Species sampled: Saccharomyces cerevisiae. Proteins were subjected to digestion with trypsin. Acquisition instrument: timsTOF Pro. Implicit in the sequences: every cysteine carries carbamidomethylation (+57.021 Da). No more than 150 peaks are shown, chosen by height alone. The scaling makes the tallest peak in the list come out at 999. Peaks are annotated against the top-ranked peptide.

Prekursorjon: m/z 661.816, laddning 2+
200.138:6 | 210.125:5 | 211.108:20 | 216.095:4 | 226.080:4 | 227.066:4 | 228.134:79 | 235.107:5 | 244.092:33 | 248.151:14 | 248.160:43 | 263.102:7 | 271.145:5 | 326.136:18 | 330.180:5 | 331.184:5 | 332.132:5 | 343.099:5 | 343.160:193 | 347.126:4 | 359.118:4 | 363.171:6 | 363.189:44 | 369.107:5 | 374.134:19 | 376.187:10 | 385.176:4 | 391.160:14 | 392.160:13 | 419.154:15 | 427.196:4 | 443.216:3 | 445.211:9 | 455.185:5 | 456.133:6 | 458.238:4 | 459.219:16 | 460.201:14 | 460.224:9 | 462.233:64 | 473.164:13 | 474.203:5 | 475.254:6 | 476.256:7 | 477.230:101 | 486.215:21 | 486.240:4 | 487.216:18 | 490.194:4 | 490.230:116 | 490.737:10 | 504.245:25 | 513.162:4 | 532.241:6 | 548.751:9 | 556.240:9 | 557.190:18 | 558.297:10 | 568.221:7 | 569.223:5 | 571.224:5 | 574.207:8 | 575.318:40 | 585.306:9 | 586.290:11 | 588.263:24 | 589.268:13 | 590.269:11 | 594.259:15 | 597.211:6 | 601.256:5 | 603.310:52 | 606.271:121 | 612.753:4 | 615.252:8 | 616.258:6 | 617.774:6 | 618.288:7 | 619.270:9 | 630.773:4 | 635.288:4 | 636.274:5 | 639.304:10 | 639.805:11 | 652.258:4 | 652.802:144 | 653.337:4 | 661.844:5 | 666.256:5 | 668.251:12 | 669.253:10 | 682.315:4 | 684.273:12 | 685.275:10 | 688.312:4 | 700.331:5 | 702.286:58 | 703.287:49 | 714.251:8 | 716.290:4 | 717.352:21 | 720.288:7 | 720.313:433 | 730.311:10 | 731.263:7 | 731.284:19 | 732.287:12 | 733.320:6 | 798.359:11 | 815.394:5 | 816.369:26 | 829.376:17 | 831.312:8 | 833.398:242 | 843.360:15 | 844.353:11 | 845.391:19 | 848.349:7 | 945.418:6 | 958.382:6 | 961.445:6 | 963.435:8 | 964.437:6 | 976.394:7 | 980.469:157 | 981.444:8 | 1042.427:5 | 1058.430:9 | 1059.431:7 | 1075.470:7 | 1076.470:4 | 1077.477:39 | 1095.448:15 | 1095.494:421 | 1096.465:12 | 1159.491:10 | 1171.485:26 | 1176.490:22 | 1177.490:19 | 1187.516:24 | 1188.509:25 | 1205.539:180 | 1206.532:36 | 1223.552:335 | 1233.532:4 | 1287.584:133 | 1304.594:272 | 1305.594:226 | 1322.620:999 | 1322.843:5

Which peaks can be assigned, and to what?
248.16 [y2], 363.19 [y3], 477.23 [y4], 606.27 [y5], 720.31 [y6], 833.40 [y7], 980.47 [y8], 490.74 [y8^2], 1095.49 [y9], 1223.55 [y10], 228.13 [b2], 343.16 [b3], 490.23 [b4], 603.31 [b5], 717.35 [b6], 1075.47 [b9], 459.22 [y4-H2O], 460.20 [y4-NH3], 588.26 [y5-H2O], 815.39 [y7-H2O], 816.37 [y7-NH3], 963.44 [y8-NH3], 1077.48 [y9-H2O], 1205.54 [y10-H2O], 210.13 [b2-H2O], 211.11 [b2-NH3], 326.14 [b3-NH3], 585.31 [b5-H2O], 586.29 [b5-NH3], 700.33 [b6-NH3], 829.38 [b7-NH3], 1058.43 [b9-NH3], 1159.49 [b10-NH3], 200.14 [a2], 462.23 [a4], 575.32 [a5], 652.80 [precursor-H2O^2], 1322.62 [precursor], 235.11 [internal-DF-CO], 244.09 [internal-QD], 263.10 [internal-DF], 359.12 [internal-END], 376.19 [internal-DFL], 391.16 [internal-QDF], 473.16 [internal-NEND], 504.25 [internal-QDFL], 460.22 [y4-H2O+i], 589.27 [y5-H2O+i], 964.44 [y8-NH3+i], 1059.43 [b9-NH3+i], 1076.47 [b9+i], 1206.53 [y10-H2O+i]

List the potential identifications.
VQDFLNENDTK, probability 0.99

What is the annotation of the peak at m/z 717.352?
m/z 717.352 = b6; the first 6 residues (VQDFLN), charge 1+.